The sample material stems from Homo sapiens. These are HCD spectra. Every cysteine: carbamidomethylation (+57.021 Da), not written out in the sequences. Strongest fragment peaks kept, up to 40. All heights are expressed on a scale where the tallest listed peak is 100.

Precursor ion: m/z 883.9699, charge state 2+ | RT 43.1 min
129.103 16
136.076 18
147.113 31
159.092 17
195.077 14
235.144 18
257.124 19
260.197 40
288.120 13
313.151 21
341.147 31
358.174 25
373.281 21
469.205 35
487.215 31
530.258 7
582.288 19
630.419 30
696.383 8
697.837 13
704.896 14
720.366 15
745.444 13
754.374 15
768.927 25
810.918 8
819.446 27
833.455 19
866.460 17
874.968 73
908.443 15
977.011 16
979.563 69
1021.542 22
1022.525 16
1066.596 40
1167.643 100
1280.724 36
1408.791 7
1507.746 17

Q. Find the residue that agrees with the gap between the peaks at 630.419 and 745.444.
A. The residue mass of aspartate (D) is 115.027, which matches the gap of 115.025.

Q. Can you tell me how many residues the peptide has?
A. It contains 16 residues.

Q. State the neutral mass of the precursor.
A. The value is 1765.925 Da, the product of (m/z − 1.00728) and 2.

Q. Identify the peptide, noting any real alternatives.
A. ETGAQITSPHDKEILK
Probability: 0.99

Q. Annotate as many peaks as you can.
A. 129.103 [y1-H2O]; 147.113 [y1]; 257.124 [internal GAQ]; 260.197 [y2]; 288.120 [b3]; 341.147 [b4-H2O]; 358.174 [internal TGAQ]; 373.281 [y3]; 469.205 [b5-H2O]; 487.215 [b5]; 582.288 [b6-H2O]; 630.419 [y5]; 696.383 [y12-NH3++]; 697.837 [b13++]; 704.896 [y12++]; 720.366 [internal PHDKEI]; 745.444 [y6]; 754.374 [b14++]; 768.927 [y14++]; 810.918 [b15++]; 819.446 [y15++]; 874.968 [p-H2O++]; 979.563 [y8]; 1066.596 [y9]; 1167.643 [y10]; 1280.724 [y11]; 1408.791 [y12]; 1507.746 [b14]

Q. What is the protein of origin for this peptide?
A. Glucose 1,6-bisphosphate synthase (PGM2L1, Q6PCE3), residues 189 to 204.

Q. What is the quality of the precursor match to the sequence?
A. The calculated m/z is 883.9678, so the error is +2.4 ppm.

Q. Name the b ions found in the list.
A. b3, b5, b13, b14 and b15.